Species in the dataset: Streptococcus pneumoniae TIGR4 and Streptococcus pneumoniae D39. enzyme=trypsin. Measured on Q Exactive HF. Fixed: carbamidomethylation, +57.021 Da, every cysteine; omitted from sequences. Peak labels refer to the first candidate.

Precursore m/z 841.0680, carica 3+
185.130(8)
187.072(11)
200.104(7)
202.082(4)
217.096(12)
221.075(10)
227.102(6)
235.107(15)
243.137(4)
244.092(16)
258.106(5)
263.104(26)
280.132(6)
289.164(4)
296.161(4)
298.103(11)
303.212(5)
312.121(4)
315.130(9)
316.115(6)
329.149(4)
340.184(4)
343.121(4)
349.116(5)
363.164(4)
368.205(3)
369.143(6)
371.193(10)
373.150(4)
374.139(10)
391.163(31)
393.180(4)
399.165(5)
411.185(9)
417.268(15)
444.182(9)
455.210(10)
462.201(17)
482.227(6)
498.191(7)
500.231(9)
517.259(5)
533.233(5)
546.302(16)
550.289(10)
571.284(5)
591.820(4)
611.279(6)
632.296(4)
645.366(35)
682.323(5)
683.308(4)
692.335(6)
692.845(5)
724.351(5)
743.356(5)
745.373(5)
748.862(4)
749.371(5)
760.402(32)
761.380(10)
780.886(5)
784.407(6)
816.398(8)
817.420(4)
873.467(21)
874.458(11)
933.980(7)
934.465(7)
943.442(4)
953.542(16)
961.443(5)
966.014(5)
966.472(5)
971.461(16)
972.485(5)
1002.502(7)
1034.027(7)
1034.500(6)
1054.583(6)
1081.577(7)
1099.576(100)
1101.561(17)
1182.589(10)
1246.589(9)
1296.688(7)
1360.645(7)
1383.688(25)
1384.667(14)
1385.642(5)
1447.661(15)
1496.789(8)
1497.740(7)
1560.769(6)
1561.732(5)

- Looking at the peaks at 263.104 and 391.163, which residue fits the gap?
  Difference 128.059, in line with glutamine (Q) (residue mass 128.059).

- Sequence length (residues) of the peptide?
  Its length is 22 residues.

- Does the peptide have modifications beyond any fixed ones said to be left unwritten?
  Yes. The peptide carries the following: oxidation on M13.

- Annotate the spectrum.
  185.130 (internal LA) | 187.072 (internal EG) | 200.104 (internal QA) | 202.082 (internal SN) | 227.102 (internal PE) | 235.107 (a2+) | 244.092 (internal DQ) | 258.106 (internal AEG) | 263.104 (b2+) | 298.103 (internal EGE-H2O) | 303.212 (y2+) | 315.130 (internal DQA) | 316.115 (internal EGE) | 340.184 (internal PEI) | 349.116 (internal SNM[Oxidation]) | 363.164 (a3+) | 371.193 (internal GELA) | 373.150 (b3-H2O+) | 374.139 (b3-NH3+) | 391.163 (b3+) | 444.182 (b4-H2O+) | 455.210 (internal PEID) | 462.201 (b4+) | 546.302 (y4+) | 550.289 (y9++) | 645.366 (y5+) | 724.351 (y12++) | 743.356 (y6-NH3+) | 760.402 (y6+) | 780.886 (y13++) | 784.407 (y14-CH4SO++) | 816.398 (y14++) | 873.467 (y7+) | 961.443 (b9+) | 1002.502 (y8+) | 1081.577 (y9-H2O+) | 1099.576 (y9+) | 1246.589 (y10+) | 1360.645 (y11+) | 1383.688 (y12-CH4SO+) | 1447.661 (y12+) | 1560.769 (y13+)

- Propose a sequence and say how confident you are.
  FDQAEGELALSNM[Oxidation]PEIDVENRK
Match probability: 99%
Other possibilities: nothing close

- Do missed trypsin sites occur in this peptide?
  missed=1; after R21.